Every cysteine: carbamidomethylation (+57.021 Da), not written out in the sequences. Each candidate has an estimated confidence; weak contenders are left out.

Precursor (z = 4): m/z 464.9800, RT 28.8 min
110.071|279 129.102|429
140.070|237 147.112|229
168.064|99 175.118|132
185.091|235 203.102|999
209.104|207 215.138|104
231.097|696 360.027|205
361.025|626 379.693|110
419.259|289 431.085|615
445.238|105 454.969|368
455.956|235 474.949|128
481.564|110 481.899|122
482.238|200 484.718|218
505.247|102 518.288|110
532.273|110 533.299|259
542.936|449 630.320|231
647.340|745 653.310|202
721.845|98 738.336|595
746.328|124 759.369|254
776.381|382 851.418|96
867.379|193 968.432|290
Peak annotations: {"y(1)": 147.112, "y(4)": 419.259, "y(5)": 533.299, "y(6)": 647.340, "y(7)": 776.381, "y(8)^2": 445.238, "y(12)^2": 653.310, "y(13)^2": 721.845, "y(13)^3": 481.564, "y(14)^3": 505.247, "y(15)^3": 542.936, "b(2)": 231.097, "b(9)": 968.432, "b(9)^2": 484.718, "y(1)-18": 129.102, "y(6)-17": 630.320, "y(7)-17": 759.369, "y(7)-18^2": 379.693, "a(2)": 203.102, "int AH": 209.104, "H immonium": 110.071, "y(13)^3 13C": 481.899, "y(13)^3 13C2": 482.238}
Proposed sequence: TEIAHATEDLENNGSKK
Reliability: 99%
Competing matches: none close
Formula: C76H125N23O31
Matched intensity: 62%
Precursor neutral mass: 1855.891 Da
Residues the ladder does not order: T1-E2, A6-D9, G14-K16

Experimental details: Organism(s): Homo sapiens. Spectra were acquired by HCD fragmentation.